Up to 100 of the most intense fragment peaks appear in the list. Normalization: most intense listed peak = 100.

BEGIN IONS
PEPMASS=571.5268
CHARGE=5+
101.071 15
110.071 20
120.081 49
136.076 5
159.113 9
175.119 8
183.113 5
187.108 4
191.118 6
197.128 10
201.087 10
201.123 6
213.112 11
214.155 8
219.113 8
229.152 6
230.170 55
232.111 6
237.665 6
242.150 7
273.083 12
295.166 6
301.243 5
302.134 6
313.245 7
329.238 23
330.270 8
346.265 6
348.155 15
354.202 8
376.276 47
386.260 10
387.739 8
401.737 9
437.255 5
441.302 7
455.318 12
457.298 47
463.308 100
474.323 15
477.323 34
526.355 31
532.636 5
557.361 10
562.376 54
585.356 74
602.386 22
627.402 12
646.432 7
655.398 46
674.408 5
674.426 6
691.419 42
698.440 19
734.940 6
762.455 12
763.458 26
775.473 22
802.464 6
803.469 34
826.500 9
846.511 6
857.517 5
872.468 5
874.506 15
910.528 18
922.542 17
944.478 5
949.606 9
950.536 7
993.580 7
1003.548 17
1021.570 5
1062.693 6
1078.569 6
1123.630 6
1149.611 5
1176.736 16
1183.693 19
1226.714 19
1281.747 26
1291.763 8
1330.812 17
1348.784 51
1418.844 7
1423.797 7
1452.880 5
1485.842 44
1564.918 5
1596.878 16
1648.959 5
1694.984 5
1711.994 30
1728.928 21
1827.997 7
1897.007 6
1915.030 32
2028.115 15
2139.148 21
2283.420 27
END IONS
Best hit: (+229.16)-VQQLQISVDQHGDNLK(+229.16)N(+0.98)TK(+229.16) (almost certain, 98%)
Elemental formula: C115[13C]12H212N31[15N]3O39
Precursor error: +0.4 ppm
Matched intensity: 38%
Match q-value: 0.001
Measured neutral mass: 2852.598 Da
Annotation:
| m/z | ion |
|---|---|
| 376.28 | y1 |
| 477.32 | y2 |
| 949.61 | y4 |
| 1062.69 | y5 |
| 1176.74 | y6 |
| 1291.76 | y7 |
| 1348.78 | y8 |
| 1485.84 | y9 |
| 1728.93 | y11 |
| 1828.00 | y12 |
| 1915.03 | y13 |
| 2028.12 | y14 |
| 329.24 | b1 |
| 457.30 | b2 |
| 585.36 | b3 |
| 698.44 | b4 |
| 826.50 | b5 |
| 1596.88 | y10-NH3 |
| 1897.01 | y13-H2O |
| 2139.15 | y15-NH3 |
| 301.24 | a1 |
| 557.36 | a3 |
| 302.13 | SVD internal |
| 101.07 | Q immonium |
| 110.07 | H immonium |
| 230.17 | intact tag |

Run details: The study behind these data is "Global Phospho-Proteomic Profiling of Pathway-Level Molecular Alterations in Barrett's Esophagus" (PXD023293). Sample origin: Homo sapiens. Recorded for this sample: material: esophageal biopsy; multiplexed: Barrett's esophagus, paired adjacent normal and non-Barrett's control biopsies. Digestion was done with trypsin. Instrument: Q Exactive HF-X. Peaks come from MaxQuant's processed lists, in which most multiply charged fragments are given as 1+.